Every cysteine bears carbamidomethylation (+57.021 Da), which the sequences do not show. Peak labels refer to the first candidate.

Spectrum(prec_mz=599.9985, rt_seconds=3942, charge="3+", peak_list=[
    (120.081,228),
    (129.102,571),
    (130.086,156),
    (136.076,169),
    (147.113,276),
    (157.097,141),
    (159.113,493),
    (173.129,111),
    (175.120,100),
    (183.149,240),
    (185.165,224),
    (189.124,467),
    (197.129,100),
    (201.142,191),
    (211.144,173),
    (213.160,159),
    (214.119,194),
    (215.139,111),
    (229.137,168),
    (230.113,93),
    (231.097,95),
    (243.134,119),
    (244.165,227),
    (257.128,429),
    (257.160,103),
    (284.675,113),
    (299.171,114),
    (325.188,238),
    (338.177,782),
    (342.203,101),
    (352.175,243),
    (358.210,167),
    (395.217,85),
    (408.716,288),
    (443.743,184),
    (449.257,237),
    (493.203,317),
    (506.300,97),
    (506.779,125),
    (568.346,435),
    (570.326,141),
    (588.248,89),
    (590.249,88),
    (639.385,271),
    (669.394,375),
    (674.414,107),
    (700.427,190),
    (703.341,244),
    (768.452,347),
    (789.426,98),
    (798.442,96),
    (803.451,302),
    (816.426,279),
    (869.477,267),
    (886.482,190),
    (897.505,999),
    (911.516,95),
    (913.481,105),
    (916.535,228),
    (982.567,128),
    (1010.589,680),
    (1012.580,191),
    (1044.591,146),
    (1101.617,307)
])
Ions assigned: y1-H2O 129.102; y1-NH3 130.086; y1 147.113; y2 244.165; y5 2+ 284.675; int PIN 325.188; b6 2+ 352.175; y3 358.210; b7 2+ 408.716; b4 493.203; b9-H2O 2+ 506.779; y5 568.346; b5 590.249; y6 639.385; b6 703.341; b7 816.426; y8 869.477; b8-H2O 911.516; y9 982.567
Top candidate: PEEHPILLTEAPINPK (confidence 99%)
Modifications: none
Formula: C82H132N20O25
Monoisotopic mass: 1796.9672 Da
Precursor mass error: +3.6 ppm
Neutral mass: 1796.974 Da
Peptide ends: one end was not made by the enzyme
Order taken from the database: P1-H4, T9-E10, P12-I13

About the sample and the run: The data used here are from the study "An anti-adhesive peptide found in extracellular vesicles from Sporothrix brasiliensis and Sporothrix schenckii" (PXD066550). The biological material was derived from Sporothrix sp. Protease used: trypsin. MS instrument: Orbitrap Exploris 480 | fragmentation: HCD.